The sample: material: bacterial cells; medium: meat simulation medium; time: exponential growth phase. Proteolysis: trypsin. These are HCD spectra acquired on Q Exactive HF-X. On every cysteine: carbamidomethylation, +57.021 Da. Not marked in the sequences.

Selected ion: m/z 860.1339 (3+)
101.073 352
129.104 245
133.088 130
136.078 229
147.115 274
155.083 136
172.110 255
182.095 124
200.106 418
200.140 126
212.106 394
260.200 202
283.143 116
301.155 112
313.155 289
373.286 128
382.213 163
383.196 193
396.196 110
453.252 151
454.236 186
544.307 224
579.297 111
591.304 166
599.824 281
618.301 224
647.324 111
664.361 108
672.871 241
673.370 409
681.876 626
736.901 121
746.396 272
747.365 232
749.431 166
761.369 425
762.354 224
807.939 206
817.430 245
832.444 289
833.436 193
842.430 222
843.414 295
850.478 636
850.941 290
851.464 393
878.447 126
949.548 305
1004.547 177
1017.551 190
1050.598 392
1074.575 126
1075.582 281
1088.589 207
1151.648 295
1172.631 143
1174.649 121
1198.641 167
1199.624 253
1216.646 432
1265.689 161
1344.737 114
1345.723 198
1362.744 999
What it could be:
* QATVAKPAYSAQPNTTVTNFDILK - 0.99
Precursor mass error: +14.0 ppm
Source protein: Cell cycle protein GpsB (gpsB, A0AAW9JY55)
Residues whose order the peaks leave open: Q1-A2, V4-S10, N19-D21
Peak identities: y12 1362.744, y7 850.478, y12++ 681.876, b12 1216.646, b2 200.106, int. PN 212.106, y9 1050.598, a1 101.073, y8 949.548, y10 1151.648, int. PNT 313.155, b12-H2O++ 599.824, y1 147.115, a2 172.110, b12-NH3 1199.624, y1-H2O 129.104, y12-H2O++ 672.871, Imm-Y 136.078, b11 1088.589, y2 260.200, y12-NH3 1345.723, b4-NH3 383.196, b10 1017.551, b5-NH3 454.236, b12-H2O 1198.641, y6 749.431, b4-H2O 382.213, y11 1265.689, b5-H2O 453.252, y3 373.286, int. AK 200.140, b2-H2O 182.095, y13-H2O++ 736.901, b3-H2O 283.143, y12-H2O 1344.737, b3 301.155